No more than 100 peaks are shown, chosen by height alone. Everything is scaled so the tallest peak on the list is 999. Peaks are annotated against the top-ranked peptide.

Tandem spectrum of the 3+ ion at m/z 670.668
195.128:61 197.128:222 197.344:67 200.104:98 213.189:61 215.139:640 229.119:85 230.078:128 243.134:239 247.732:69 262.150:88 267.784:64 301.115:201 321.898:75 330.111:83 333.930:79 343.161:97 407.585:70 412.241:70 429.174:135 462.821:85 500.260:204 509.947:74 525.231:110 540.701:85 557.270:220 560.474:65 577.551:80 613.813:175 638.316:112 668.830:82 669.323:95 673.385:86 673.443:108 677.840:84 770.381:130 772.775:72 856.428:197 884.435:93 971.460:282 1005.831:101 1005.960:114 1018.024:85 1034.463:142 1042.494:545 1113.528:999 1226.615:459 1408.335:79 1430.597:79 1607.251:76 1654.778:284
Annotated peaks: {"200.104": "internal AQ", "215.139": "a(2)", "229.119": "internal ID", "230.078": "internal DN", "243.134": "b(2)", "262.150": "y(2)", "301.115": "internal DNA", "343.161": "internal IDN", "429.174": "internal DNAQ", "500.260": "y(4)", "557.270": "y(10)++", "613.813": "y(11)++", "638.316": "b(6)-H2O", "668.830": "y(12)-H2O++", "677.840": "y(12)++", "770.381": "y(14)++", "856.428": "y(7)", "884.435": "y(16)++", "971.460": "y(8)", "1042.494": "y(9)", "1113.528": "y(10)", "1226.615": "y(11)", "1654.778": "y(15)"}
Peptide call: EIIDNAQIAADNLEHTSR (prob. 0.99)
Modifications: none
Chemical formula: C83H136N26O32
Backbone bonds with an ion: 11 of 17
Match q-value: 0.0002

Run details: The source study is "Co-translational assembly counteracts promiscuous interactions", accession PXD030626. Taxonomy: Saccharomyces cerevisiae. Sample conditions: material: affinity pull-down eluate. Digestion protease: trypsin. Which instrument? Orbitrap Fusion Lumos. Charge deconvolution was applied to those fragments whose charge was readable.